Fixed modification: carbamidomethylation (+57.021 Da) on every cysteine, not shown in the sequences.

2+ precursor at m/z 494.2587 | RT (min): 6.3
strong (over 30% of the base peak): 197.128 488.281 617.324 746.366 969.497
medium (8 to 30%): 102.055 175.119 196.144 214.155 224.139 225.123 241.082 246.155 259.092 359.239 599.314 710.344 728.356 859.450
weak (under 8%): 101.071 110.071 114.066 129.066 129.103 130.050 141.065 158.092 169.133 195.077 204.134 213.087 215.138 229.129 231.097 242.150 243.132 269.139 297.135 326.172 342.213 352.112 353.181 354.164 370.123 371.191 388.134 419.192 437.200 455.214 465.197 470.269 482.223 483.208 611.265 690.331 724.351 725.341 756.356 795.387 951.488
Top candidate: QLEEEIAR, probability 0.99
Monoisotopic mass: 986.5033 Da; Error: -0.4 ppm; Share of listed intensity explained: 65%; Bond coverage: 7 of 7; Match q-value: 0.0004; Precursor neutral mass: 986.503 Da; Order taken from the database: none
Ion assignments:
- a1, 101.071
- imm E, 102.055
- y1-NH3, 158.092
- y1, 175.119
- a2, 214.155
- int LE-CO, 215.138
- b2-H2O, 224.139
- b2-NH3, 225.123
- y2-NH3, 229.129
- int EE-CO, 231.097
- int EE-H2O, 241.082
- b2, 242.150
- int LE, 243.132
- y2, 246.155
- int EE, 259.092
- y3-NH3, 342.213
- b3-H2O, 353.181
- b3-NH3, 354.164
- y3, 359.239
- int EEE-H2O, 370.123
- b3, 371.191
- int EEE, 388.134
- y4-H2O, 470.269
- b4-H2O, 482.223
- b4-NH3, 483.208
- y4, 488.281
- y5-H2O, 599.314
- b5-H2O, 611.265
- y5, 617.324
- b6-H2O, 724.351
- y6-H2O, 728.356
- y6, 746.366
- b7-H2O, 795.387
- y7, 859.450

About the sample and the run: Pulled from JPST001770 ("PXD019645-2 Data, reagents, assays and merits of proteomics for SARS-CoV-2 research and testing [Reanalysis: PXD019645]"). Digestion of the proteins employed trypsin. Measured on Orbitrap Fusion Lumos.